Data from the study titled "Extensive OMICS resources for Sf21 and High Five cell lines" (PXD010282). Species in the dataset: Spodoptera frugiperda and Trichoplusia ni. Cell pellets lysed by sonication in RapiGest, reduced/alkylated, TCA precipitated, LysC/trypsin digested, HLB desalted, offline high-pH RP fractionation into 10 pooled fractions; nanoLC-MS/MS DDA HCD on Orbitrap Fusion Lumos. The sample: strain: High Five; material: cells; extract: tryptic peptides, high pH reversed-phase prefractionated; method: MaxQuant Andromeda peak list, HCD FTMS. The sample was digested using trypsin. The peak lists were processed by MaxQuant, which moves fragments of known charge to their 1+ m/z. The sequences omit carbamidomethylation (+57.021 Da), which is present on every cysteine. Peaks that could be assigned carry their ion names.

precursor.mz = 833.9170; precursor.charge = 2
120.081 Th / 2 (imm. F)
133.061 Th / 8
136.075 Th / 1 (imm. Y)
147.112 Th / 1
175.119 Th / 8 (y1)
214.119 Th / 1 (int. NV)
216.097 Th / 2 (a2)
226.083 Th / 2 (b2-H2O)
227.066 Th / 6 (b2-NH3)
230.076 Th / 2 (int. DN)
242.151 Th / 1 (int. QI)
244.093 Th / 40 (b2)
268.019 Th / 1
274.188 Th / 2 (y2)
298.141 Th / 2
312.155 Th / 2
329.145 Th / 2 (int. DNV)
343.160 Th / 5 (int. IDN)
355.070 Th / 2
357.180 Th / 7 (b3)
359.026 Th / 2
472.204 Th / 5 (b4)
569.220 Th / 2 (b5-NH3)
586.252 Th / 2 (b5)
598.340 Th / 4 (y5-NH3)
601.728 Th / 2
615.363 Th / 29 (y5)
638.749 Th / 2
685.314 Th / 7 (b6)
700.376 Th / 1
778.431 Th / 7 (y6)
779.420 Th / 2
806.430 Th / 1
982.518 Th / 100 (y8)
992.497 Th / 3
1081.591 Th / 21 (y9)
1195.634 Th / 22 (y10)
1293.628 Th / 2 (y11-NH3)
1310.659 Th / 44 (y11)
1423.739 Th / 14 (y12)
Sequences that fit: {"DQIDNVFGYPMLVR": "near certain"}
Molecular formula: C75H115N19O22S | Precursor mass error: +0.6 ppm | Protein match: Ribonuclease (LOC113497958, A0A7E5VZ87) | Position in protein: 270-283 | Protein's organism: Trichoplusia ni | Neutral mass: 1665.819 Da